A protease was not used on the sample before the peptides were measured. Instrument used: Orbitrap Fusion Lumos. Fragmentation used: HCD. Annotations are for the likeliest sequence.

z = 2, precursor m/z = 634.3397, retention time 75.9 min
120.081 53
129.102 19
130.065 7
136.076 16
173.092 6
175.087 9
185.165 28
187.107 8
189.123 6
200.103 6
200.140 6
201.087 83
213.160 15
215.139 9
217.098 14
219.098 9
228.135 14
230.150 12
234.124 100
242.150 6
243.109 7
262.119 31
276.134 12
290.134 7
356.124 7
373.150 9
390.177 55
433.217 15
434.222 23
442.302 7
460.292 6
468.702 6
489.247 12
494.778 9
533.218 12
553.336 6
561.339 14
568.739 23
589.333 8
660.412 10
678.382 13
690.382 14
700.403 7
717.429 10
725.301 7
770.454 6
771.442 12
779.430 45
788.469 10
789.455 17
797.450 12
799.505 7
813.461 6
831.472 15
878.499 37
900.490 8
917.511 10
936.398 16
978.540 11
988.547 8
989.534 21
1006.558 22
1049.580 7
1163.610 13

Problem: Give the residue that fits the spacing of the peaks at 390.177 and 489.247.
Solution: The difference is 99.070, which corresponds to valine (V), residue mass 99.068.

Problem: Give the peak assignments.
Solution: 219.098 (y_2) | 290.134 (y_3) | 678.382 (y_6) | 779.430 (y_7) | 878.499 (y_8) | 1006.558 (y_9) | 262.119 (b_2) | 390.177 (b_3) | 489.247 (b_4) | 831.472 (b_7) | 978.540 (b_8) | 1049.580 (b_9) | 201.087 (y_2-18) | 988.547 (y_9-18) | 989.534 (y_9-17) | 494.778 (y_9-18^2) | 373.150 (b_3-17) | 813.461 (b_7-18) | 234.124 (a_2) | 200.140 (internal QV-28) | 228.135 (internal QV) | 230.150 (internal TK) | 276.134 (internal FQ) | 442.302 (internal VTKL) | 460.292 (internal KLFA) | 120.081 (imm F)

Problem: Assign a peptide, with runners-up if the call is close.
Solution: {"NFQVTKLFAEA": "very strong"}

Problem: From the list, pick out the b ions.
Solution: b2, b3, b4, b7, b8 and b9.

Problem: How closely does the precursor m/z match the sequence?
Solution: The m/z calculates to 634.3377, so the error is +3.2 ppm.

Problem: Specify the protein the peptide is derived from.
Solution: Carbamoyl-phosphate synthase [ammonia], mitochondrial (CPS1, P31327), residues 1466 to 1476.